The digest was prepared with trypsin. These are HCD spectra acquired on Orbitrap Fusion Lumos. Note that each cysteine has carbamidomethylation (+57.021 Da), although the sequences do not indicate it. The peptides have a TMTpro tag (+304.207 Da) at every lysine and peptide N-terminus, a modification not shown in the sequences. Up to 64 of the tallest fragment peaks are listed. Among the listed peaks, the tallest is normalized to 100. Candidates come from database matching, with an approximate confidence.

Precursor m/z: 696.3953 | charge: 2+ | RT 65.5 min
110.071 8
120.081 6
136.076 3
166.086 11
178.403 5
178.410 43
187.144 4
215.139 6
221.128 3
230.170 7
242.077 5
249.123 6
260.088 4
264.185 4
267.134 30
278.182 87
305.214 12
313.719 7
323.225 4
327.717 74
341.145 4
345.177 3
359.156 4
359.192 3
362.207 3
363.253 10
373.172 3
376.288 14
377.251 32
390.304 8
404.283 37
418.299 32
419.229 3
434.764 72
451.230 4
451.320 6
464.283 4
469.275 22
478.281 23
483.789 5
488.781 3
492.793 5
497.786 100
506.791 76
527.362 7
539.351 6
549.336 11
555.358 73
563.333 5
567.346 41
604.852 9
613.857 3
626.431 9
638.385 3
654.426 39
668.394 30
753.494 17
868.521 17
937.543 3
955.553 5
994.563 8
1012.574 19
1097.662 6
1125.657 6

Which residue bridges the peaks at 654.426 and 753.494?
Measured gap 99.068 versus residue mass 99.068: a match to valine (V).

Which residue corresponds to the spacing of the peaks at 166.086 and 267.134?
It works out to 101.048, which fits threonine (T) (residue mass 101.048).

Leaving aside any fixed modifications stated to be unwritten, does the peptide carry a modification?
The answer is no.

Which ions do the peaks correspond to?
110.07 (Imm-H); 120.08 (Imm-F); 166.09 (y1); 187.14 (internal-LT-CO); 215.14 (internal-LT); 242.08 (internal-DSG-H2O); 249.12 (y2-H2O); 260.09 (internal-DSG); 267.13 (y2); 305.21 (intact tag); 359.16 (internal-VDSG); 359.19 (internal-SGLT); 362.21 (y3-H2O); 373.17 (internal-DSGL); 390.30 (a1); 418.30 (b1); 419.23 (y4-H2O); 434.76 (b5++); 451.23 (internal-HVVD); 469.28 (b6-H2O++); 478.28 (b6++); 497.79 (b7-H2O++); 506.79 (b7++); 527.36 (a2); 555.36 (b2); 563.33 (b8++); 604.85 (b9-H2O++); 613.86 (b9++); 626.43 (a3); 654.43 (b3); 753.49 (b4); 868.52 (b5); 937.54 (b6-H2O); 955.55 (b6); 994.56 (b7-H2O); 1012.57 (b7); 1097.66 (a8); 1125.66 (b8)

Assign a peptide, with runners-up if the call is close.
IHVVDSGLTF
Reliability: confident
Competing matches: none close